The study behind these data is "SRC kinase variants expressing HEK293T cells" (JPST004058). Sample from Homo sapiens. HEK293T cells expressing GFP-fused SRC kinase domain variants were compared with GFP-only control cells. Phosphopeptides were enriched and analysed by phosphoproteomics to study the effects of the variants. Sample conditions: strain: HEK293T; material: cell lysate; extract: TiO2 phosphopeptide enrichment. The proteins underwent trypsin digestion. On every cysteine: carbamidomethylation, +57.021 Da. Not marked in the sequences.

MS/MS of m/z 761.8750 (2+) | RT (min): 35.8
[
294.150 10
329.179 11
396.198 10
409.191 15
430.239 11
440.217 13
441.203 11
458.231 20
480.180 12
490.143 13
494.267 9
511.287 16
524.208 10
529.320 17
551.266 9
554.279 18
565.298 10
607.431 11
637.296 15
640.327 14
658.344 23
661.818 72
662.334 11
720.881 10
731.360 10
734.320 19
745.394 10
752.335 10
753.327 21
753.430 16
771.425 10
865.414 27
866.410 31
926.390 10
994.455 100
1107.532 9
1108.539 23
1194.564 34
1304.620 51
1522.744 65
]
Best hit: TVQSLEIDLDSM[+15.9949]R (confidence 99%)
Elemental formula: C62H107N17O25S
Explained intensity: 63%
Bond coverage: 9 of 12
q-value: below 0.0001
Source protein: Keratin, type I cytoskeletal 18 (KRT18, P05783)
Residues: 302-314
Precursor neutral mass: 1521.735 Da
Fragment ions: b(3) (329.18) | y(3) (409.19) | b(5)-H2O (511.29) | y(4) (524.21) | y(9)++ (554.28) | y(5) (637.30) | b(6)-H2O (640.33) | b(6) (658.34) | y(11)++ (661.82) | y(6)-H2O (734.32) | y(6) (752.34) | b(7) (771.43) | y(7) (865.41) | y(8) (994.46) | y(9) (1107.53) | y(10) (1194.56) | y(11)-H2O (1304.62) | prec (1522.74)